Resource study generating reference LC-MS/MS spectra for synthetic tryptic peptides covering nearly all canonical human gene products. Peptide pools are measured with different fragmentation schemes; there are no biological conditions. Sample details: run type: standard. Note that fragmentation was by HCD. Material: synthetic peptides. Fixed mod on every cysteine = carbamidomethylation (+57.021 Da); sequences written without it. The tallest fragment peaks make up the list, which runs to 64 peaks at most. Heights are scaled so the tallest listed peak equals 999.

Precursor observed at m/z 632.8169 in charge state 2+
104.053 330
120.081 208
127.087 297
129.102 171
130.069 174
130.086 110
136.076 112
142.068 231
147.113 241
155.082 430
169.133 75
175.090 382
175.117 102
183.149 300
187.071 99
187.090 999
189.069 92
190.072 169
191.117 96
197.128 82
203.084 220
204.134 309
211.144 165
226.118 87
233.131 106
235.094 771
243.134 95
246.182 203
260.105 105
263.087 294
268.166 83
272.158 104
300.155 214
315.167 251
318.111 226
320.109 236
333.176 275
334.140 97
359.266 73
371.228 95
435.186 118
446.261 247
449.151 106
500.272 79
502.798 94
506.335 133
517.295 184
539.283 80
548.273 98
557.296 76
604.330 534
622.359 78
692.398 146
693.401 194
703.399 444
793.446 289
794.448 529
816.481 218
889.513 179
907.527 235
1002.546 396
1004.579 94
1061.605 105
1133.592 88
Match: MMGEIVSALEGK
Confidence: 99%
PTMs: none
Chemical formula: C53H93N13O18S2
Monoisotopic mass: 1263.6203 Da
Precursor mass error: -0.8 ppm
Share of listed intensity explained: 44%
Neutral mass: 1263.619 Da
Annotation: 104.053 (Imm-M); 129.102 (y1-18); 130.086 (y1-17); 147.113 (y1); 204.134 (y2); 235.094 (a2); 263.087 (b2); 272.158 (SAL internal); 300.155 (GEI internal); 315.167 (y3-18); 318.111 (MGE internal); 320.109 (b3); 333.176 (y3); 371.228 (IVSA internal); 446.261 (y4); 449.151 (b4); 500.272 (y5-17); 517.295 (y5); 604.330 (y6); 703.399 (y7); 816.481 (y8); 1002.546 (y10); 1133.592 (y11)
Likely interfering peptide: MAGPLTADFIVK, 2+, precursor 631.84. Ions: 203.084 (b2); 246.182 (y2); 260.105 (b3); 359.266 (y3); 506.335 (y4); 692.398 (y6); 793.446 (y7)